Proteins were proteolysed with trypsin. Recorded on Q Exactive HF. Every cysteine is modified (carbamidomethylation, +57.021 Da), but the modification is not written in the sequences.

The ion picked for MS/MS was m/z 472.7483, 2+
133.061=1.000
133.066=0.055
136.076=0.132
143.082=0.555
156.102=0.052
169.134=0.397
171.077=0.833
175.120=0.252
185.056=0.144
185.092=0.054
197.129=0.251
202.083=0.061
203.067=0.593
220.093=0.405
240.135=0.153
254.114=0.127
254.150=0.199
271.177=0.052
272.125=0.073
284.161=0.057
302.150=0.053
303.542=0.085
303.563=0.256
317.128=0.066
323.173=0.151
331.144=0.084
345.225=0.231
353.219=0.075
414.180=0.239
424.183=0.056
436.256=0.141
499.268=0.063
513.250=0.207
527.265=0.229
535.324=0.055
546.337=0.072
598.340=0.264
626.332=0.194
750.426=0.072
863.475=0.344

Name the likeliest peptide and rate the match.
1. VPVGCLVSN (0.99)

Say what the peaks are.
y1 133.061 | a2 169.134 | b2 197.129 | y2-H2O 202.083 | y2-NH3 203.067 | y2 220.093 | PVG internal 254.150 | VGC internal 317.128 | GCL internal 331.144 | b4 353.219 | PVGC internal 414.180 | b5 513.250 | PVGCL internal 527.265 | a6 598.340 | b6 626.332

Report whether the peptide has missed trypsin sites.
It has none.

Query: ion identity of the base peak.
The peak at m/z 133.061 is the ion y1, which here means the last residue (N), charge 1+.

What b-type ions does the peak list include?
b2, b4, b5 and b6.

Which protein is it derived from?
Immunoglobulin heavy constant mu (IGHM, H9GZQ9), residues 152 to 160.